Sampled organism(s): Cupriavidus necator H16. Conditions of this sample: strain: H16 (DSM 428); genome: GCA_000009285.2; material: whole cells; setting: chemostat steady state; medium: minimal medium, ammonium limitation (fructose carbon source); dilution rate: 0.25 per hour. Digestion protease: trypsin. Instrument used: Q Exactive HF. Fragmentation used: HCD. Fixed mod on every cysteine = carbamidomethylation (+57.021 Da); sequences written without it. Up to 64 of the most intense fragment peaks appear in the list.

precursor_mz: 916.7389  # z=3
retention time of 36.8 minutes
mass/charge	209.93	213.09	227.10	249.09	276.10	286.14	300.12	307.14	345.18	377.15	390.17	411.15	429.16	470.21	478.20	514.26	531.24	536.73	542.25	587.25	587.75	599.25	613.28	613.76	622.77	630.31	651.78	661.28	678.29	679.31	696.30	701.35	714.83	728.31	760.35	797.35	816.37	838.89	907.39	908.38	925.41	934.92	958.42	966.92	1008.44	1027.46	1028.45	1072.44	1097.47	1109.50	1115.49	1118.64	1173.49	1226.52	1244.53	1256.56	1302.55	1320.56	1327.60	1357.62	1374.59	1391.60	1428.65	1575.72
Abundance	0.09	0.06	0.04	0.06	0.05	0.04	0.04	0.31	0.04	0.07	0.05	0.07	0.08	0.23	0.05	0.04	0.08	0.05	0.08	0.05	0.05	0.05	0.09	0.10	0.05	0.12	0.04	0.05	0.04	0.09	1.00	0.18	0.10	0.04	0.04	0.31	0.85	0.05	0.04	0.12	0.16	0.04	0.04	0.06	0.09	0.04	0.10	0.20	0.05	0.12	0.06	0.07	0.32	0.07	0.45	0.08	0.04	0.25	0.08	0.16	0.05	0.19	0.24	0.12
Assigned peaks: {"307.14": "y2", "470.21": "y3", "599.25": "y4", "696.30": "y5", "797.35": "y6", "925.41": "y7", "1072.44": "y8", "536.73": "y8^2", "1173.49": "y9", "587.25": "y9^2", "1320.56": "y10", "1391.60": "y11", "966.92": "y16^2", "1109.50": "y19^2", "345.18": "b3", "531.24": "b5", "630.31": "b6", "701.35": "b7", "816.37": "b8", "1028.45": "b10", "1115.49": "b11", "1244.53": "b12", "622.77": "b12^2", "1357.62": "b13", "679.31": "b13^2", "1428.65": "b14", "714.83": "b14^2", "1575.72": "b15", "838.89": "b16^2", "678.29": "y5-H2O", "907.39": "y7-H2O", "908.38": "y7-NH3", "1008.44": "y8-CH4SO", "1256.56": "y10-CH4SO", "1302.55": "y10-H2O", "651.78": "y10-H2O^2", "1327.60": "y11-CH4SO", "934.92": "y16-CH4SO^2", "613.28": "b6-NH3", "1097.47": "b11-H2O", "1226.52": "b12-H2O", "613.76": "b12-H2O^2", "213.09": "internal-DP", "227.10": "internal-PE", "249.09": "internal-TM[+15.9949]", "276.10": "internal-M[+15.9949]Q", "286.14": "internal-GEV", "300.12": "internal-PN[+0.9840]S", "377.15": "internal-TM[+15.9949]Q", "390.17": "internal-PEY", "429.16": "internal-PN[+0.9840]SE", "478.20": "internal-TM[+15.9949]QT", "542.25": "internal-PN[+0.9840]SEI", "587.75": "y9^2+i"}
Peptide matches:
1. KTDGEVADPN[+0.9840]SEIAFTM[+15.9949]QTPEYCK, probability 0.95
Chemical formula: C116H178N28O45S2; Precursor mass error: +0.2 ppm; Intensity explained: 94%; Bonds covered: 18 of 23; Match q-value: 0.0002; Protein match: Ubiquinol-cytochrome c reductase iron-sulfur subunit (qcrA, Q0K6A5); Protein positions: 90-113; Protein's organism: Cupriavidus necator; Measured neutral mass: 2747.195 Da